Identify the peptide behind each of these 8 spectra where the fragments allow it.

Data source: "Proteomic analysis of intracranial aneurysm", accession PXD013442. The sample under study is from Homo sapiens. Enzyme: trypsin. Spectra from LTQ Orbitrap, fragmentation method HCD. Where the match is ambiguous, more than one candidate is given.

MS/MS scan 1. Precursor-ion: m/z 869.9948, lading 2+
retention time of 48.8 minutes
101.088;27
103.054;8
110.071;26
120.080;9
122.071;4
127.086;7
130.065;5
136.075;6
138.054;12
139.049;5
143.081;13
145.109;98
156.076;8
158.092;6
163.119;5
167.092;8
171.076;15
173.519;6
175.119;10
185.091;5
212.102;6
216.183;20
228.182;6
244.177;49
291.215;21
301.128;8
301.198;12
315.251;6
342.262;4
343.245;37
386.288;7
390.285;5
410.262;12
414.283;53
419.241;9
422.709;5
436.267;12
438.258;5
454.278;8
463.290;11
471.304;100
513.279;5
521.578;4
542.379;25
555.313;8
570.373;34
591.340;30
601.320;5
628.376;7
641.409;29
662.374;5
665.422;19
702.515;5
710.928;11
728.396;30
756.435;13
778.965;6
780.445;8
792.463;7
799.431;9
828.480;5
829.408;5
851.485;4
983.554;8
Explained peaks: 156.076 [y1 +H] | 591.340 [y3 +K[+144.1021]Y] | 728.396 [y4 +H] | 799.431 [y5 +A] | 983.554 [y7 +AL] | 244.177 [b1 +[+144.1021]-V] | 343.245 [b2 +V] | 414.283 [b3 +A] | 471.304 [b4 +G] | 570.373 [b5 +V] | 641.409 [b6 +A] | 756.435 [b7 +N[+0.9840]] | 710.928 [b12²⁺] | 792.463 [b13²⁺ +Y] | 301.128 [y2-H2O] | 216.183 [a1] | 315.251 [a2] | 386.288 [a3] | 542.379 [a5] | 410.262 [HK[+144.1021] internal] | 436.267 [K[+144.1021]Y internal] | 110.071 [Imm-H] | 136.075 [Imm-Y] | 145.109 [whole tag]
Ranked matches:
#1 [+144.1021]-VVAGVAN[+0.9840]ALAHK[+144.1021]YH, 99%
Modifications: an iTRAQ 4-plex tag on the N-terminus, deamidation on N7 and an iTRAQ 4-plex tag on K12 | Share of listed intensity explained: 66% | Backbone bonds with an ion: 12 of 13

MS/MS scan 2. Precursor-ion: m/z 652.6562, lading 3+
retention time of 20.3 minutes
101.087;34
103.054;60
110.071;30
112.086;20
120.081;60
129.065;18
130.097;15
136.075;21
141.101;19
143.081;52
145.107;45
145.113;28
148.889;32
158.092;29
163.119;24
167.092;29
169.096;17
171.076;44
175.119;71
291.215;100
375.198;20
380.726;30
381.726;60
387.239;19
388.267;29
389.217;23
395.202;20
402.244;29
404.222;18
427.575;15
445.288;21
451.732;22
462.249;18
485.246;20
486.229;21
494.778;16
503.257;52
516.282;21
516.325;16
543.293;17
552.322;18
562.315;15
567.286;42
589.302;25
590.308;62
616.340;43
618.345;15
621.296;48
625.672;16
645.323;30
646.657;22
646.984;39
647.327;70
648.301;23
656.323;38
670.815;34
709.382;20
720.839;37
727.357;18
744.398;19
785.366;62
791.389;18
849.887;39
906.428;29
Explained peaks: 175.119 [y1 +R] | 375.198 [y3 +AE] | 503.257 [y4 +Q] | 616.340 [y5 +L] | 744.398 [y6 +Q] | 543.293 [y9²⁺ +RGQ] | 656.323 [y11²⁺ +ED[-18.0106]] | 720.839 [y12²⁺ +E] | 785.366 [y13²⁺ +E] | 849.887 [y14²⁺ +E] | 387.239 [b2 +[+144.1021]-LE] | 516.282 [b3 +E] | 645.323 [b4 +E] | 670.815 [b10²⁺] | 727.357 [b11²⁺ +L] | 791.389 [b12²⁺ +Q] | 158.092 [y1-NH3] | 485.246 [y4-H2O] | 486.229 [y4-NH3] | 647.327 [y11-H2O²⁺] | 646.657 [precursor-H2O³⁺] | 646.984 [precursor-NH3³⁺] | 112.086 [Imm-R-NH3] | 145.107 [whole tag]
Ranked matches:
#1 [+144.1021]-LEEEED[-18.0106]RGQQLQAER, 50%
#2 [+144.1021]-LEEEE[-18.0106]DRGQQLQAER, 40%
From protein: Myosin-11 (MYH11, P35749) | Protein positions: 931-945

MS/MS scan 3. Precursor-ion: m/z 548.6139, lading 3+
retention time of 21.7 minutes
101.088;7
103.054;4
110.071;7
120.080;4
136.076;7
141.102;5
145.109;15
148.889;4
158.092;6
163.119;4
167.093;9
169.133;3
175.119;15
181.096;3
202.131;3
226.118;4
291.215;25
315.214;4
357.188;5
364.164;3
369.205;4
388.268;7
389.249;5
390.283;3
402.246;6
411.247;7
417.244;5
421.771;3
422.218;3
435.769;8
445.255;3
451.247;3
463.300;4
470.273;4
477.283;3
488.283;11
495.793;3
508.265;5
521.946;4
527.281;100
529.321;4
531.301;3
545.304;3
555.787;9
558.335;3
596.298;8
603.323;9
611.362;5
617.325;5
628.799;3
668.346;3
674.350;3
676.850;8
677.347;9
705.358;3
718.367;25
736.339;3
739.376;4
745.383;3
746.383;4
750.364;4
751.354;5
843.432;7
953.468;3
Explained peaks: 175.119 [y1 +R] | 389.249 [y3 +IT] | 746.383 [y7] | 843.432 [y8 +P] | 422.218 [y8²⁺] | 555.787 [y10²⁺ +E[-18.0106]R] | 676.850 [y12²⁺ +EL] | 158.092 [y1-NH3] | 603.323 [y11-H2O²⁺] | 357.188 [b2-CH4SO] | 470.273 [b3-CH4SO] | 527.281 [precursor-CH4SO³⁺] | 145.109 [whole tag] | 677.347 [y12²⁺+i]
Ranked matches:
#1 [+144.1021]-M[+15.9949]ELE[-18.0106]RPGGNEITR, 75%
#2 [+144.1021]-M[+15.9949]E[-18.0106]LERPGGNEITR, 15%
From protein: Fibrinogen alpha chain (FGA, P02671) | Protein positions: 259-271

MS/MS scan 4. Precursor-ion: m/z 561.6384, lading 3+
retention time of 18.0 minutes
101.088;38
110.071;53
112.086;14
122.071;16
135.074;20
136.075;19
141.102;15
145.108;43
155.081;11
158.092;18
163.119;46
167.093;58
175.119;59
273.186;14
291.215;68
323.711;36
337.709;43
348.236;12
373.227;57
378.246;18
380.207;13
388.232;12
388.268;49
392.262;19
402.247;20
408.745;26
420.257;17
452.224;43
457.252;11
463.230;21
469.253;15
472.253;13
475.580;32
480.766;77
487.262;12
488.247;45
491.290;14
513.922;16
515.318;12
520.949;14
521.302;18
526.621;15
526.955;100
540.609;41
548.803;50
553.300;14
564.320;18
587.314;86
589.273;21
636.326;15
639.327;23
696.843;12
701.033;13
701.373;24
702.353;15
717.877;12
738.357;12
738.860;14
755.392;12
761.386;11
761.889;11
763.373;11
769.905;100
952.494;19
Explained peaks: 175.119 [y1 +R] | 488.247 [y4 +PSE] | 587.314 [y5 +V] | 701.373 [y10²⁺] | 491.290 [b5²⁺] | 548.803 [b6²⁺ +D] | 158.092 [y1-NH3] | 636.326 [y9-NH3²⁺] | 702.353 [QK[+144.1021]E[+57.0215]D internal] | 110.071 [Imm-H] | 112.086 [Imm-R-NH3] | 145.108 [whole tag]
Ranked matches:
#1 [+144.1021]-HIQK[+144.1021]E[+57.0215]DVPSER, 50%
#2 [+144.1021]-H[+57.0215]IQK[+144.1021]EDVPSER, 20%
#3 another sequence or form, 30%

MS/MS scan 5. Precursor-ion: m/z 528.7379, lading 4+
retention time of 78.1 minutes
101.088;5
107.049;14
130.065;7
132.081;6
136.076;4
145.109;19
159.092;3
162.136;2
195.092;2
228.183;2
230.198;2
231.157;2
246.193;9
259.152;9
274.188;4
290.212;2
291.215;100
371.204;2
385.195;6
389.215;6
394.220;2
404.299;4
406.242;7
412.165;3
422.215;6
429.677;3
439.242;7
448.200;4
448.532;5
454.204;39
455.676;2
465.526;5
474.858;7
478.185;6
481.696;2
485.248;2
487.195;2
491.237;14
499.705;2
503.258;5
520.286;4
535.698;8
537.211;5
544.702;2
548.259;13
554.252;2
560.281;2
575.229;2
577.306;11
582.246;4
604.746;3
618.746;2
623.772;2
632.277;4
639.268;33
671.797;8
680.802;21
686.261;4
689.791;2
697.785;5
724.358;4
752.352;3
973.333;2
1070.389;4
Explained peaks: 291.215 [y1 +K[+144.1021]] | 406.242 [y2 +D] | 520.286 [y3 +N] | 577.306 [y4 +G] | 632.277 [y9²⁺] | 680.802 [y10²⁺ +P] | 259.152 [b1 +[+144.1021]-N] | 422.215 [b2 +Y] | 582.246 [b3 +C[+57.0215]] | 639.268 [b4 +G] | 752.352 [b5 +L] | 274.188 [y1-NH3] | 389.215 [y2-NH3] | 503.258 [y3-NH3] | 560.281 [y4-NH3] | 671.797 [y10-H2O²⁺] | 231.157 [a1] | 394.220 [a2] | 554.252 [a3] | 724.358 [a5] | 136.076 [Imm-Y] | 159.092 [Imm-W] | 145.109 [whole tag]
Ranked matches:
#1 [+144.1021]-NYC[+57.0215]GLPGEYWLGNDK[+144.1021] with a calcium ion in place of two protons (+37.947 Da); the site is not settled, 90%
From protein: Fibrinogen beta chain (FGB, P02675) | Protein positions: 314-328

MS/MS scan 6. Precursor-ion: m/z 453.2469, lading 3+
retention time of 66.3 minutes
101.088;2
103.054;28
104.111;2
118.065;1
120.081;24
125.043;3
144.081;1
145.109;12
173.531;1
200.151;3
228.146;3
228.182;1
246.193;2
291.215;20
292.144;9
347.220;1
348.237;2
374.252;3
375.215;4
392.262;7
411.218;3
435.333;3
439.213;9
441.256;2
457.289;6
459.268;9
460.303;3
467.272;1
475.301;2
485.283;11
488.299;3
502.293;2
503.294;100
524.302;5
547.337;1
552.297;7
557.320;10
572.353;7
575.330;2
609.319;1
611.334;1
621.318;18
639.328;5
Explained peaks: 291.215 [y1 +K[+144.1021]] | 392.262 [y2 +T] | 475.301 [y3 +T[-18.0106]] | 572.353 [y4 +P] | 292.144 [b1 +[+144.1021]-M[+15.9949]] | 439.213 [b2 +F] | 552.297 [b3 +L] | 639.328 [b4 +S] | 374.252 [y2-H2O] | 457.289 [y3-H2O] | 375.215 [b2-CH4SO] | 488.299 [b3-CH4SO] | 575.330 [b4-CH4SO] | 621.318 [b4-H2O] | 411.218 [a2] | 524.302 [a3] | 611.334 [a4] | 120.081 [Imm-F] | 145.109 [whole tag]
Ranked matches:
#1 [+144.1021]-M[+15.9949]FLSFPT[-18.0106]TK[+144.1021], 80%
#2 [+144.1021]-M[+15.9949]FLSFPTT[-18.0106]K[+144.1021], 10%

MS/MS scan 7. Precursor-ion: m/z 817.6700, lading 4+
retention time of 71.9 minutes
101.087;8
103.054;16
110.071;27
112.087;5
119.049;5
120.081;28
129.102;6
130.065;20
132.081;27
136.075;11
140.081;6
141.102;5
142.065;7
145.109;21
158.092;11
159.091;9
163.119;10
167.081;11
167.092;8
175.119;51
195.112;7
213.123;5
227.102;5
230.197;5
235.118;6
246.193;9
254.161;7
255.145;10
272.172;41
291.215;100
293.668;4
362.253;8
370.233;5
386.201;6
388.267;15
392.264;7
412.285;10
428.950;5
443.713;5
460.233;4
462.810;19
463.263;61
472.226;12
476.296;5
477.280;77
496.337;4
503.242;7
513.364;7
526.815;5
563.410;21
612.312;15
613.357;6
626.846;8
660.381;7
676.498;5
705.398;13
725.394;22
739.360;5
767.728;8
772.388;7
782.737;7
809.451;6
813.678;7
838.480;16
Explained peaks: 291.215 [y1 +K[+144.1021]] | 563.410 [y2 +K[+144.1021]] | 676.498 [y3 +L] | 412.285 [y4²⁺ +F] | 462.810 [y5²⁺ +T] | 739.360 [y15³⁺] | 772.388 [y16³⁺ +V] | 513.364 [b3 +[+144.1021]-LVR] | 370.233 [b5²⁺ +PE] | 477.280 [b7²⁺ +VD] | 526.815 [b8²⁺ +V] | 496.337 [b3-NH3] | 230.197 [a1] | 110.071 [Imm-H] | 112.087 [Imm-R-NH3] | 120.081 [Imm-F] | 145.109 [whole tag]
Ranked matches:
#1 [+144.1021]-LVRPEVDVMC[+57.0215]TAFH[+57.0215]DNEETFLK[+144.1021]K[+144.1021], 20%
#2 [+144.1021]-LVRPEVDVMC[+57.0215]TAFHDNEE[+57.0215]TFLK[+144.1021]K[+144.1021], 5%
#3 [+144.1021]-LVRPEVDVMC[+57.0215]TAFHDNE[+57.0215]ETFLK[+144.1021]K[+144.1021], 5%
#4 another sequence or form, 70%

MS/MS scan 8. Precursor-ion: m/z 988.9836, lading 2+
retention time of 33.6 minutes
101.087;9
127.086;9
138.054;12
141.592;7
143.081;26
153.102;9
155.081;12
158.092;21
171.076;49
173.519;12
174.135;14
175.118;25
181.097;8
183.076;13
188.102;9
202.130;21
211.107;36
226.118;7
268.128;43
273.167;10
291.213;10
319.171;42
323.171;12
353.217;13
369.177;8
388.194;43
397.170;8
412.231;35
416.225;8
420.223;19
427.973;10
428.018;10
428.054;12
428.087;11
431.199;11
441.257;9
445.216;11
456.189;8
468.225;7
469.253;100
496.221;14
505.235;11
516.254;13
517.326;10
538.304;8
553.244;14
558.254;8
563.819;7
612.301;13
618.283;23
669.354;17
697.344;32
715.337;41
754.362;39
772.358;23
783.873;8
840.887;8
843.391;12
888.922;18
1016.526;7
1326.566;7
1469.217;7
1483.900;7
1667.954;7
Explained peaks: 175.118 [y1 +R] | 319.171 [y3 +SG] | 505.235 [y5 +GE] | 618.283 [y6 +P[+15.9949]] | 715.337 [y7 +P] | 772.358 [y8 +G] | 843.391 [y9 +A] | 612.301 [y13²⁺] | 202.130 [b1 +[+144.1021]-G] | 412.231 [b3 +PP[+15.9949]] | 469.253 [b4 +G] | 697.344 [b6 +PM] | 754.362 [b7 +G] | 158.092 [y1-NH3] | 174.135 [a1] | 441.257 [a4] | 669.354 [a6] | 127.086 [GP-CO internal] | 143.081 [P[+15.9949]G-CO internal] | 155.081 [GP internal] | 171.076 [P[+15.9949]G internal] | 211.107 [PP[+15.9949] internal] | 226.118 [AGP internal] | 268.128 [PP[+15.9949]G internal] | 397.170 [PP[+15.9949]GE internal] | 456.189 [P[+15.9949]GPMG internal] | 496.221 [PP[+15.9949]GPM internal] | 553.244 [PP[+15.9949]GPMG internal]
Ranked matches:
#1 [+144.1021]-GPP[+15.9949]GPMGPP[+15.9949]GLAGPP[+15.9949]GESGR, 70%
#2 another sequence or form, 30%